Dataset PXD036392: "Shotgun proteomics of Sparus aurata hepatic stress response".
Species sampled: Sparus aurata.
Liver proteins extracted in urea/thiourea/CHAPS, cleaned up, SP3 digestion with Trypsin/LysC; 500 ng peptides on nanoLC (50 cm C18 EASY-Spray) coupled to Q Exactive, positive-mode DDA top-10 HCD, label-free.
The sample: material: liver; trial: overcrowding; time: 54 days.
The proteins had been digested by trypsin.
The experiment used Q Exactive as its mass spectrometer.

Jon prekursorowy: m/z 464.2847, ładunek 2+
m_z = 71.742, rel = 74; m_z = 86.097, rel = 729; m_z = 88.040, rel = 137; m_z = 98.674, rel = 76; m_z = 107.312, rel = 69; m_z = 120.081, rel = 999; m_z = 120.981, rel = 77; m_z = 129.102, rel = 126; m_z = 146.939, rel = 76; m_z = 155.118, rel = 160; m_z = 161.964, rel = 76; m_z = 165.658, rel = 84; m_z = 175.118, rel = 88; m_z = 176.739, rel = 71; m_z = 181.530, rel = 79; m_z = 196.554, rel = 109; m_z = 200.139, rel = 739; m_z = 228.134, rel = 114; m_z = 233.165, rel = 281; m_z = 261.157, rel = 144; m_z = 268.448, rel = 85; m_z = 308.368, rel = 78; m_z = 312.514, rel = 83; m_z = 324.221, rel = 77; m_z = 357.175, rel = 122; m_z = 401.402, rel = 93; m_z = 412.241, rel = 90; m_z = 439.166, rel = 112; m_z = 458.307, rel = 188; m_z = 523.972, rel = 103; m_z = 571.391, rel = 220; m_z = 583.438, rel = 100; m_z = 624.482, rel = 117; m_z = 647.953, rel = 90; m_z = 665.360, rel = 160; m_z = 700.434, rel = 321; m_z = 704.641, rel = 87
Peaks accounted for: 86.097 imm(L/I) | 175.118 y1 | 200.139 a2 | 228.134 b2 | 357.175 b3 | 458.307 y4 | 571.391 y5 | 700.434 y6
Candidates, best first:
* NIELAVIR (high, 99%)
Modifications: none | Bond coverage: 4 of 7 | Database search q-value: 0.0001 | From protein: Proteasome 20S subunit alpha 8 (PSMA8, A0A671YSC0) | Location: 222-229 | Species: Sparus aurata | Measured neutral mass: 926.555 Da | Order not shown by the fragments: N1-I2, A5-I7